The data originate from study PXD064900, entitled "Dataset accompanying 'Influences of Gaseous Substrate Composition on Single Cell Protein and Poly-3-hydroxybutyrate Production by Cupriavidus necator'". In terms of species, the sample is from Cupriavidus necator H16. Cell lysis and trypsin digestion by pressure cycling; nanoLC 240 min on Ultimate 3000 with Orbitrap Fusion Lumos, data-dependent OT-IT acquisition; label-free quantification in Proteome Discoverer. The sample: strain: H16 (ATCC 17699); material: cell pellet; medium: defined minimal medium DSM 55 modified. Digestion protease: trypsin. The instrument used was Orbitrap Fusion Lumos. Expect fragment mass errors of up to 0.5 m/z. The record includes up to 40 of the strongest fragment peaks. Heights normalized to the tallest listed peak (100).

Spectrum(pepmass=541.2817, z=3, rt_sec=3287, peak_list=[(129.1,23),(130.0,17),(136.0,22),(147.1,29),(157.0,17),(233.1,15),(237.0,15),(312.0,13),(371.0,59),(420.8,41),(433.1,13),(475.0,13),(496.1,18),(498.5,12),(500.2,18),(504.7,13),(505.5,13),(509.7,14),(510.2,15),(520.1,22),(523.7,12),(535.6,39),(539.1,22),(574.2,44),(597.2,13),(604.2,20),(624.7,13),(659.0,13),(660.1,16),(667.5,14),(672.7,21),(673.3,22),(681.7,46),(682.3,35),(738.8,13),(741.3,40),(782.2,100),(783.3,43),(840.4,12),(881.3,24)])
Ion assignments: 147.1: y(1) +K; 604.2: y(5); 741.3: y(6) +H; 371.0: y(6)^2; 840.4: y(7) +V; 420.8: y(7)^2; 539.1: b(5); 782.2: b(7) +QD; 881.3: b(8) +V; 510.2: b(9)^2 +H; 574.2: b(10)^2 +E; 624.7: b(11)^2 +T; 681.7: b(12)^2 +N; 738.8: b(13)^2 +L; 129.1: y(1)-18; 672.7: b(12)-18^2; 783.3: b(7) M+1
Hits: {"(pyro)-QLRGTQDVHETNLK": 0.99}
Formula: C68H112N22O24; Matched intensity: 59%; Backbone bonds with an ion: 8 of 13; Stretches of unproven order: Q1-T5, Q6-D7